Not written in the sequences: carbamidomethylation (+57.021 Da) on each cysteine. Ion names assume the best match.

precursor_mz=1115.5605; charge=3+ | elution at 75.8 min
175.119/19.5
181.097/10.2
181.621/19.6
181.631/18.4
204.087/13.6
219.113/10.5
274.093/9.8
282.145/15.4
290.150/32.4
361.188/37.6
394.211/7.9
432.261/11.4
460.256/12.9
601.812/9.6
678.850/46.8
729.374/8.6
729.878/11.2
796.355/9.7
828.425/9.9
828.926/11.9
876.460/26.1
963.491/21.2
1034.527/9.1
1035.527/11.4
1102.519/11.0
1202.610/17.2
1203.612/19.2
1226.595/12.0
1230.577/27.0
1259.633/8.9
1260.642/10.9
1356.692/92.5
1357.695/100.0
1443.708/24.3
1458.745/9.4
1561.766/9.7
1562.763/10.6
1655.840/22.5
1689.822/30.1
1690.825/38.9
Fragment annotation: 175.119: y(1) +R | 876.460: y(7) | 963.491: y(8) +S | 1034.527: y(9) +A | 1202.610: y(11) +PA | 601.812: y(11)²⁺ | 1259.633: y(12) +G | 1356.692: y(13) +P | 678.850: y(13)²⁺ | 729.374: y(14)²⁺ +T | 1655.840: y(16) +PT | 828.425: y(16)²⁺ | 219.113: b(2) +AF | 290.150: b(3) +A | 361.188: b(4) +A | 460.256: b(5) +V | 1561.766: b(16) | 1689.822: b(17) +Q | 1226.595: b(26)-NH3²⁺ | 432.261: a(5) | 394.211: int PGPAA | 729.878: y(14)²⁺ 13C | 828.926: y(16)²⁺ 13C | 1035.527: y(9) 13C | 1203.612: y(11) 13C | 1260.642: y(12) 13C | 1357.695: y(13) 13C | 1562.763: b(16) 13C | 1690.825: b(17) 13C
Candidate: AFAAVPTVHPPEDSAAQPTTPGPAASPEQLSFR, 0.90
Modified residues: none
Theoretical neutral mass: 3343.6473 Da
Precursor mass error: +3.7 ppm
Backbone bonds with an ion: 14 of 32

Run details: The sample originates from Cricetulus griseus. Conditions of this sample: strain: CHO-K1GS (non-antibody producing); material: cell pellet; medium: CD FortiCHO with 4 mM L-glutamine; treatment: cycloheximide before harvest; dose: 100 µg/ml for 5 min; time: 96 h (exponential phase). Proteins were digested with trypsin. The mass spectrometer used was Orbitrap Eclipse, with HCD as the fragmentation method.